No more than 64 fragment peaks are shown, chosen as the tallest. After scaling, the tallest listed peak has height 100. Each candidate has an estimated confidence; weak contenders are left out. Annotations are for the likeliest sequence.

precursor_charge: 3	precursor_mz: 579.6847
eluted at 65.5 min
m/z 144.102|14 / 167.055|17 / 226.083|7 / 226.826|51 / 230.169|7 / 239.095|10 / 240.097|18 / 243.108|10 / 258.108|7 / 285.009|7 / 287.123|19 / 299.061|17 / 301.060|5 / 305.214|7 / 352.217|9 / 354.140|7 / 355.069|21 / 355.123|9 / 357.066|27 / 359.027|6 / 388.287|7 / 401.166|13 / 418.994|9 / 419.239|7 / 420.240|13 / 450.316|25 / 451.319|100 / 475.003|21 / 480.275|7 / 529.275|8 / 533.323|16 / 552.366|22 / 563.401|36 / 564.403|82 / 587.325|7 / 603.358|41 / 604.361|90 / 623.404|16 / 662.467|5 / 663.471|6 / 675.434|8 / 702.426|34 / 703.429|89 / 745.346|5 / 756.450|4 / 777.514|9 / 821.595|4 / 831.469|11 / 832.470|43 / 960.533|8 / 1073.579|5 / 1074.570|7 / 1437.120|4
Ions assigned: 240.097: int EQ-H2O, 243.108: int QN, 258.108: int EQ, 305.214: tag ion, 420.240: b1, 451.319: y1, 533.323: b2, 564.403: y2, 604.361: b3, 663.471: y3, 675.434: a4, 703.429: b4, 777.514: y4, 832.470: b5, 960.533: b6, 1074.570: b7
Sequences that fit:
1) [TMTpro]-DLAVEQNVIK[TMTpro], probability 0.99
Share of listed intensity explained: 50%; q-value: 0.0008; Protein: DNA-directed RNA polymerase subunit beta (rpoB, Q6MJ09); Species: Bdellovibrio bacteriovorus; Observed mass: 1736.032 Da

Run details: Sample organism: Bdellovibrio bacteriovorus HD100. Sample details: strain: HD100 and K-12 MG1655; material: cell pellet; genotype: wild type; medium: Ca/HEPES buffer. The digestion used trypsin. Spectrometer: Orbitrap Fusion Lumos.